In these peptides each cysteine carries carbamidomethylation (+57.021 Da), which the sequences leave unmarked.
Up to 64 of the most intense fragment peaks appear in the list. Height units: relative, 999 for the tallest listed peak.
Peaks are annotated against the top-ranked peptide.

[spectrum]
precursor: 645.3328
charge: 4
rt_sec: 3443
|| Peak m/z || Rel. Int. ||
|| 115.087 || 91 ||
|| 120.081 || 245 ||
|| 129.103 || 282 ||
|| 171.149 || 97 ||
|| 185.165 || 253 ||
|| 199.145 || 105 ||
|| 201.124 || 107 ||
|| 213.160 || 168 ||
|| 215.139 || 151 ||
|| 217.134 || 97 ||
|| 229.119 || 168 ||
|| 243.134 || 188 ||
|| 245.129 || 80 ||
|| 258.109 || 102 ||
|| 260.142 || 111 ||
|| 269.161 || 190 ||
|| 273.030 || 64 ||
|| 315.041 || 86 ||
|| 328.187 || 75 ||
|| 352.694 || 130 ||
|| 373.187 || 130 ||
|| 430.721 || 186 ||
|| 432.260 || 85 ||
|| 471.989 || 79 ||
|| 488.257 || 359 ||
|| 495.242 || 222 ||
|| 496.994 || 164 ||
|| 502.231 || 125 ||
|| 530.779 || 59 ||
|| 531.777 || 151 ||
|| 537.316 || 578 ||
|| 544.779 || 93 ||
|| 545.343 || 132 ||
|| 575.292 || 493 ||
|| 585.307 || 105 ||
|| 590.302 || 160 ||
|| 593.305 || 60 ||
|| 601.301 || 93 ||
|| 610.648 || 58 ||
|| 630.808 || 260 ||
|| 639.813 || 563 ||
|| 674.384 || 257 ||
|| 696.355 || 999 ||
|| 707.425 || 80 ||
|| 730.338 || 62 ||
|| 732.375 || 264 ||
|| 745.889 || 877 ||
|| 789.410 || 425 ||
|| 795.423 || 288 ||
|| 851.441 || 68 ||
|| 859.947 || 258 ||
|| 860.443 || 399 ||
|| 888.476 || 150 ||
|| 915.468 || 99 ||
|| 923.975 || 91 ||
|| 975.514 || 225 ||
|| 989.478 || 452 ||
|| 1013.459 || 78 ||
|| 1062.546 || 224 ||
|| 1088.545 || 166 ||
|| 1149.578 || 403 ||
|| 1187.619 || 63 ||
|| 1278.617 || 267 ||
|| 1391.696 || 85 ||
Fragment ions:
432.260 → y3+ +REK
545.343 → y4+ +L
674.384 → y5+ +E
789.410 → y6+ +D
888.476 → y7+ +V
975.514 → y8+ +S
1062.546 → y9+ +S
531.777 → y9++
1149.578 → y10+ +S
575.292 → y10++
1278.617 → y11+ +E
639.813 → y11++
1391.696 → y12+ +L
696.355 → y12++
745.889 → y13++ +V
795.423 → y14++ +V
859.947 → y15++ +E
923.975 → y16++ +Q
260.142 → b2+ +MK
488.257 → b4+ +LD
585.307 → b5+ +P
732.375 → b6+ +F
860.443 → b7+ +Q
430.721 → b7++
989.478 → b8+ +E
495.242 → b8++
1088.545 → b9+ +V
544.779 → b9++
1187.619 → b10+ +V
129.103 → y1-H2O+
630.808 → y11-H2O++
915.468 → y16-NH3++
171.149 → int. VV-CO
185.165 → int. VL-CO
199.145 → int. VV
201.124 → int. LD-CO
213.160 → int. VL
215.139 → int. LE-CO
217.134 → int. PF-CO
229.119 → int. LD
243.134 → int. LE
245.129 → int. PF
258.109 → int. QE
328.187 → int. EVV
373.187 → int. PFQ
502.231 → int. PFQE
601.301 → int. PFQEV
120.081 → Imm-F
Rank 1: MKLDPFQEVVLESSSVDELREK - secure, 99%
Mods: none; Elemental formula: C112H184N28O39S; Error: +1.0 ppm; Bond coverage: 17 of 21; Organism: Homo sapiens; Order taken from the database: M1-K2, L3-D4, R20-K22

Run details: Species sampled: Homo sapiens. Fragmentation was carried out by HCD.